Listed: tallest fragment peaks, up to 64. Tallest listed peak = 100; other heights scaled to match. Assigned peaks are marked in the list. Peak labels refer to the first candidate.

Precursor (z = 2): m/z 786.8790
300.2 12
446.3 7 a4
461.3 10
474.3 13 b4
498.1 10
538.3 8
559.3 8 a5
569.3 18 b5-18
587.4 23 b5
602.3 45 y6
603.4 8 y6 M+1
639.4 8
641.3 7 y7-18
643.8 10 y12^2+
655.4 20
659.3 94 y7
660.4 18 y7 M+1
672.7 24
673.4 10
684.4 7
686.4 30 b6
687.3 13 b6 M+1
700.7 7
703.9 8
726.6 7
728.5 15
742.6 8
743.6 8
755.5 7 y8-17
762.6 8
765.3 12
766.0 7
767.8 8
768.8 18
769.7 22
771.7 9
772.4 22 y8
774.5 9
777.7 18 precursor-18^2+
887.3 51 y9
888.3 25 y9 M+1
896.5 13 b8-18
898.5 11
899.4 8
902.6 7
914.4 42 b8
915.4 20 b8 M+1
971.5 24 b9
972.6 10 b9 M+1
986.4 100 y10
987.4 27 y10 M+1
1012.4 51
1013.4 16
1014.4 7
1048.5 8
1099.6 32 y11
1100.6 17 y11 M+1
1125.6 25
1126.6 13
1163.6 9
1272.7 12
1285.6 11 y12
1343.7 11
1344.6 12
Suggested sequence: TADWIVDLGPEGGDK
Certainty: confident, 99%
Lower-ranked matches: none in contention
Chemical formula: C69H105N17O25
Intensity explained: 62%
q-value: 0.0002
Order not shown by the fragments: T1-D3, P10-K15

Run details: Species listed for the study: Bathymodiolus thermophilus and Bathymodiolus azoricus. Conditions of this sample: material: gill tissue. Proteins were proteolysed with trypsin. Fragment m/z values are accurate only to about 0.5.